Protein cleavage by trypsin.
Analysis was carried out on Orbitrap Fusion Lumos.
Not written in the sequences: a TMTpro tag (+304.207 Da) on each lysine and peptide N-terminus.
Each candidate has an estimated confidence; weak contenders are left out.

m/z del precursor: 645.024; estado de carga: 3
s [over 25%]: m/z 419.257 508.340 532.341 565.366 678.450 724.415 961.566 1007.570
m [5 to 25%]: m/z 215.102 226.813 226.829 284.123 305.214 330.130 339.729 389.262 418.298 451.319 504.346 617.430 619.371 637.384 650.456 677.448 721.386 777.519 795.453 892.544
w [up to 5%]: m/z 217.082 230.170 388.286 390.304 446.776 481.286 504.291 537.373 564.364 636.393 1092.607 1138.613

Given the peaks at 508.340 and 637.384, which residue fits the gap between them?
With a residue mass of 129.043, glutamate (E) matches the gap of 129.044.

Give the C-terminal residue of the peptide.
That is lysine (K).

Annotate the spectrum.
451.319 [y_1], 508.340 [y_2], 637.384 [y_3], 724.415 [y_4], 795.453 [y_5], 418.298 [b_1], 565.366 [b_2], 678.450 [b_3], 777.519 [b_4], 892.544 [b_5], 1007.570 [b_6], 1138.613 [b_7], 619.371 [y_3-H2O], 390.304 [a_1], 537.373 [a_2], 650.456 [a_3], 215.102 [internal-VD], 217.082 [internal-SE], 330.130 [internal-VDS[Formyl]], 305.214 [intact tag]

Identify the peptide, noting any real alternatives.
LFIVDS[Formyl]MASEGK (90%)

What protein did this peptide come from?
Large ribosomal subunit protein uL4 (rplD, P61061), residues 123 to 134.

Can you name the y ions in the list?
y1, y2, y3, y4 and y5.

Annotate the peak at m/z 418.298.
You are looking at b_1 at m/z 418.298, which corresponds to the first residue (L), charge 1+.